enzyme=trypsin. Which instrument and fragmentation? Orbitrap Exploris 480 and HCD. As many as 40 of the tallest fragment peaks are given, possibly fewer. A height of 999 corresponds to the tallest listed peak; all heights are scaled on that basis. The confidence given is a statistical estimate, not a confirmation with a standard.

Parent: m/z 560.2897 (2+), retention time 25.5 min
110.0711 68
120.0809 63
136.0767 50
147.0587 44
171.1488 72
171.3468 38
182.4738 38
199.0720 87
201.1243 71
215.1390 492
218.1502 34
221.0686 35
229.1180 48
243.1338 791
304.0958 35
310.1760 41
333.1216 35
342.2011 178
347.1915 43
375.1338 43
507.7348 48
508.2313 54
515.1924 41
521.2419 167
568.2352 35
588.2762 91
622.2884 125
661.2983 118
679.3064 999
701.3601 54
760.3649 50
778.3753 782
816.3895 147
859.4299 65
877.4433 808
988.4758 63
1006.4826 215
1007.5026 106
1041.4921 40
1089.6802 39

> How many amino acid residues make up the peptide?
Residues: 10.

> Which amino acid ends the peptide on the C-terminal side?
Lysine (K)

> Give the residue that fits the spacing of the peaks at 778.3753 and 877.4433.
The gap comes to 99.0680. The residue that fits is valine (V), residue mass 99.0684.

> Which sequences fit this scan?
  IEVVGTC(+71.04)EAK	high, 90%

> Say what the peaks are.
201.1243 y2-NH3 | 215.1390 a2 | 218.1502 y2 | 229.1180 internal-EV | 243.1338 b2 | 304.0958 internal-C(+71.04)E | 333.1216 internal-GTC(+71.04) | 342.2011 b3 | 347.1915 y3 | 375.1338 internal-C(+71.04)EA | 521.2419 y4 | 622.2884 y5 | 661.2983 y6-H2O | 679.3064 y6 | 760.3649 y7-H2O | 778.3753 y7 | 859.4299 y8-H2O | 877.4433 y8 | 988.4758 y9-H2O | 1006.4826 y9

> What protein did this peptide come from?
Asparaginyl-tRNA synthetase (Nars2, A0A8I6A5J1), residues 115 to 124.

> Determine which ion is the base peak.
Assignment for m/z 679.3064: y6, i.e. the last 6 residues (GTCEAK), charge 1+.